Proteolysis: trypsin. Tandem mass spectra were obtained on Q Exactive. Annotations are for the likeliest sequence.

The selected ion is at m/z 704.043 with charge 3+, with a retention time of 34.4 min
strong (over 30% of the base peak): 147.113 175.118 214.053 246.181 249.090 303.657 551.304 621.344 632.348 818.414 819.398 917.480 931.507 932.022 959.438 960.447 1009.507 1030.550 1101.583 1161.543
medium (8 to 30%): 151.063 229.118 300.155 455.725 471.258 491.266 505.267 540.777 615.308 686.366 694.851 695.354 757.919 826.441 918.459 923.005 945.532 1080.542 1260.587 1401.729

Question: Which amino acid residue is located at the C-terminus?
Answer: Arginine, written R.

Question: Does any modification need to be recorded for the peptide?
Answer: Yes, modified as follows: oxidation on M2.

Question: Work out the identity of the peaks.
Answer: 175.118 is y1, 632.348 is y6, 818.414 is y8, 917.480 is y9, 1030.550 is y10, 1101.583 is y11, 551.304 is y11²⁺, 1401.729 is y14, 757.919 is y15²⁺, 826.441 is y16²⁺, 931.507 is y18²⁺, 621.344 is y18³⁺, 249.090 is b2, 455.725 is b8²⁺, 1009.507 is b9, 505.267 is b9²⁺, 1080.542 is b10, 540.777 is b10²⁺, 686.366 is y7-NH3, 923.005 is y18-NH3²⁺, 695.354 is b13-H2O²⁺

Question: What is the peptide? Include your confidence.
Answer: TM[Oxidation]PLHISNVALVDANGKASR (0.99)